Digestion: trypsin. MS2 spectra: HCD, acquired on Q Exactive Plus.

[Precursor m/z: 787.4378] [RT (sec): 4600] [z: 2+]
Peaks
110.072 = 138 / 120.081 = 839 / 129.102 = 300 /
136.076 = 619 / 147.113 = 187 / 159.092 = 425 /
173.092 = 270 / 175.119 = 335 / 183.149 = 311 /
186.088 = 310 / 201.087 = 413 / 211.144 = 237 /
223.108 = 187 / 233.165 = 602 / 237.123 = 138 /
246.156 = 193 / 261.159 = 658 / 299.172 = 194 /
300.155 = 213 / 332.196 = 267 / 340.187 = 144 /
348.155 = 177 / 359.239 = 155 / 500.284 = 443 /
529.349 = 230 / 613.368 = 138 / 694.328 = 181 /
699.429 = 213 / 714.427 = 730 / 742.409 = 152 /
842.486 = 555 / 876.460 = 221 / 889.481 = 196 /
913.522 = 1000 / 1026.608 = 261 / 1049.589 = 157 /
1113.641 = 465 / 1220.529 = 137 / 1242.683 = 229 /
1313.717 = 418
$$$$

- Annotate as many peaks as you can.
  175.119 y(1)+; 246.156 y(2)+; 359.239 y(3)+; 529.349 y(5)+; 714.427 y(7)+; 842.486 y(8)+; 913.522 y(9)+; 1026.608 y(10)+; 1113.641 y(11)+; 1242.683 y(12)+; 1313.717 y(13)+; 261.159 b(2)+; 332.196 b(3)+; 233.165 a(2)+; 173.092 internal-AE-CO; 186.088 internal-QG; 201.087 internal-AE; 299.172 internal-QGL; 348.155 internal-FAE; 120.081 imm. F

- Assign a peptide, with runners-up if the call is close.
  1) IFAESLAQGQGLIAR - secure, 99%

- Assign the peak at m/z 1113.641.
  The peak at m/z 1113.641 comes from y(11)+, that is, the last 11 residues (SLAQGQGLIAR), charge 1+.

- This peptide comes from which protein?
  Coatomer alpha subunit (GL50803_0011953, A8B4T8, Giardia intestinalis), residues 777 to 791.